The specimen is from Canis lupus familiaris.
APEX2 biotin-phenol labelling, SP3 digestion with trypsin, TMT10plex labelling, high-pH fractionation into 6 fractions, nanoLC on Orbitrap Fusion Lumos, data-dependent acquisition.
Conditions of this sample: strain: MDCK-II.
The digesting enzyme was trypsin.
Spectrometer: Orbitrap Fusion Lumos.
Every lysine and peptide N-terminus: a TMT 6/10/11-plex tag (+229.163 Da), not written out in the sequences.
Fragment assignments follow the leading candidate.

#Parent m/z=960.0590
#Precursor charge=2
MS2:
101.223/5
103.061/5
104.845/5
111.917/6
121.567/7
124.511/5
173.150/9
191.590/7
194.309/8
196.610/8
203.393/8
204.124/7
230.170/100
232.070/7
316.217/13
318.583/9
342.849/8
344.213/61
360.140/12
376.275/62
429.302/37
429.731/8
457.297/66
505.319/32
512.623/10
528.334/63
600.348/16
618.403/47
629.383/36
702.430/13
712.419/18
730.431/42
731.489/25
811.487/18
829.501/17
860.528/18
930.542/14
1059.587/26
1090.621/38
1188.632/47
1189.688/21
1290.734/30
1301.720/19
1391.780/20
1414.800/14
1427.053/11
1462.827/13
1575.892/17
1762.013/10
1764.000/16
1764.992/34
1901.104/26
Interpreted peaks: [(230.170, "cleaved tag"), (316.217, "a1"), (344.213, "b1"), (360.140, "int. TEE"), (376.275, "y1"), (429.302, "a2"), (457.297, "b2"), (505.319, "y2"), (528.334, "b3"), (618.403, "y3"), (629.383, "b4"), (702.430, "a5"), (712.419, "b5-H2O"), (730.431, "b5"), (731.489, "y4"), (811.487, "b6-H2O"), (829.501, "b6"), (860.528, "y5"), (930.542, "b7"), (1059.587, "b8"), (1090.621, "y7"), (1188.632, "b9"), (1189.688, "y8"), (1290.734, "y9"), (1301.720, "b10"), (1391.780, "y10"), (1414.800, "b11"), (1462.827, "y11"), (1575.892, "y12")]
Potential peptides:
#1 NLATTVTEEILEK (99%)
Mods: only the fixed ones; Chemical formula: C79[13C]8H149N17[15N]2O28; Calculated monoisotopic mass: 1918.1029 Da; Bond coverage: 12 of 12; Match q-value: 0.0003; Protein's organism: Canis lupus; Observed mass: 1918.103 Da